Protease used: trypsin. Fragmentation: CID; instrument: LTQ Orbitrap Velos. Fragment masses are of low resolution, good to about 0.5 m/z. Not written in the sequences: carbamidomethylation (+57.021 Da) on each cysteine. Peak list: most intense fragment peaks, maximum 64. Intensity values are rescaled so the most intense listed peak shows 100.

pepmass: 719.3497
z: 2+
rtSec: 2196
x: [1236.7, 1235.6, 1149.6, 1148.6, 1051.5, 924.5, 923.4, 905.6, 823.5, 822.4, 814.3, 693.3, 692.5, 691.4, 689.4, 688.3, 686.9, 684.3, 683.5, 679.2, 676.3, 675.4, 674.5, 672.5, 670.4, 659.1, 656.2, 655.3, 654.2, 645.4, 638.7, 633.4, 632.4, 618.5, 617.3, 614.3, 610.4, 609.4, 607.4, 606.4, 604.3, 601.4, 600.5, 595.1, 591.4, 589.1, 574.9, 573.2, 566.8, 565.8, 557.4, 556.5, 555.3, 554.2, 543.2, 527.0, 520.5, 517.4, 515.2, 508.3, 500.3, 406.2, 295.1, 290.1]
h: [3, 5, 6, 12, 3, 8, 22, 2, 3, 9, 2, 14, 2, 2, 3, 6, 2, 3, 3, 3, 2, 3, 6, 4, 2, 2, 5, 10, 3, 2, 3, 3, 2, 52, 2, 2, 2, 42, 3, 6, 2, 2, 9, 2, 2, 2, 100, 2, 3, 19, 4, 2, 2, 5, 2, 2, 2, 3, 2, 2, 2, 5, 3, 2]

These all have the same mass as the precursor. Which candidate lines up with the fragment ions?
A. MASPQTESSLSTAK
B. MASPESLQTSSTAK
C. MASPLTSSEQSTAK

A, i.e. MASPQTESSLSTAK.

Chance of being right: 99%
Explained peaks: 406.2 [y4], 606.4 [y6], 693.3 [y7], 822.4 [y8], 923.4 [y9], 1051.5 [y10], 1148.6 [y11], 574.9 [y11++], 1235.6 [y12], 618.5 [y12++], 290.1 [b3], 515.2 [b5], 565.8 [y11-H2O++], 609.4 [y12-H2O++], 814.3 [b8-H2O], 607.4 [y6 M+1], 823.5 [y8 M+1], 924.5 [y9 M+1], 1149.6 [y11 M+1], 1236.7 [y12 M+1]